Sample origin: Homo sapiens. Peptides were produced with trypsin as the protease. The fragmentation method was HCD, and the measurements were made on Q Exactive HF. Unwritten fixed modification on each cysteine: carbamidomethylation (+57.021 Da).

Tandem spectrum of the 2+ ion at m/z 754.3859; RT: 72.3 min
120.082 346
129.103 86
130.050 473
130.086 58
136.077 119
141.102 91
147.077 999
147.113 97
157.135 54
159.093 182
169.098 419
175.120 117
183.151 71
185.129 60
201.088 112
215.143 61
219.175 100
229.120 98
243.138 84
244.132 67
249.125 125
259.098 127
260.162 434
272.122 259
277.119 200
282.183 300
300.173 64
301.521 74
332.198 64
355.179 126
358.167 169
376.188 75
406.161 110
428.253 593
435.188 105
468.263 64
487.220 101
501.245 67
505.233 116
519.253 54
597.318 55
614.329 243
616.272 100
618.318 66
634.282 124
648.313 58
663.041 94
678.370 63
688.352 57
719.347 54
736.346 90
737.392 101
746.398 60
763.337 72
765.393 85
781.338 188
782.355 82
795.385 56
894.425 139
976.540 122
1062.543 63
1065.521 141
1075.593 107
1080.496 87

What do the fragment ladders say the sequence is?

The neutral mass of the precursor (m/z 754.3859, 2+) is 1506.757 Da.

y series from the C-terminal end, starting value H2O + H+ (19.018):
y1 147.077: +128.059 = Q
y2 260.162: +113.085 = L/I
y4 428.253: +168.091 = a mass that would fit A + P
y5 614.329: +186.076 = W
Last y ion to MH+: 893.44 = a stretch of undetermined residues

For the b series, read from the N-terminus and start from a proton (1.007):
b2 277.119: +276.112 = a mass that would fit E + F
b3 376.188: +99.069 = V
b4 505.233: +129.045 = E
b5 634.282: +129.049 = E
b6 781.338: +147.056 = F
b7 894.425: +113.087 = L/I
b8 1080.496: +186.071 = W

Reading, N- to C-terminus: {276.112}VEEFLW{168.091}LQ (unresolved stretches are given as masses). L is written for L/I.

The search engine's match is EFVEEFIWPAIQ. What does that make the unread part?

276.112 = EF (calculated 276.111)
168.091 = PA (calculated 168.090)
Calculated mass 1506.739 Da; observed 1506.757 Da.

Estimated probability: 99%
Annotation: 147.077 is y1, 260.162 is y2, 428.253 is y4, 614.329 is y5, 277.119 is b2, 376.188 is b3, 505.233 is b4, 634.282 is b5, 781.338 is b6, 894.425 is b7, 1080.496 is b8, 130.050 is y1-NH3, 243.138 is y2-NH3, 487.220 is b4-H2O, 616.272 is b5-H2O, 763.337 is b6-H2O, 249.125 is a2, 141.102 is internal PA-CO, 157.135 is internal AI-CO, 169.098 is internal PA, 185.129 is internal AI, 229.120 is internal VE, 282.183 is internal PAI, 300.173 is internal IW, 355.179 is internal WPA, 406.161 is internal EEF, 468.263 is internal IWPA, 120.082 is imm F, 159.093 is imm W